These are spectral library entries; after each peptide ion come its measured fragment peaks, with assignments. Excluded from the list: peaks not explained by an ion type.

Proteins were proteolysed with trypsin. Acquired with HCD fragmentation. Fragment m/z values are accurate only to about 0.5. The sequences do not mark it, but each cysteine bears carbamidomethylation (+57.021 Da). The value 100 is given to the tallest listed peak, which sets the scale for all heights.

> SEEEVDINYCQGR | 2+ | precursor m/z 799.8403
175.17 28 y1
189.08 48 a2
199.13 6 b2-H2O
217.05 73 b2
232.12 19 y2
328.12 13 b3-H2O
343.20 11 y3-NH3
346.13 29 b3
360.26 14 y3
475.23 22 b4
503.25 7 y4-NH3
520.26 13 y4
666.35 6 y5-NH3
683.29 9 y5
797.45 100 y6
910.50 59 y7
911.54 34 y7 13C
1008.54 9 y8-NH3
1025.56 93 y8
1026.65 41 y8 13C
1124.66 48 y9
1125.73 19 y9 13C
1253.73 31 y10
1254.66 14 y10 13C
Match confidence: secure, 99%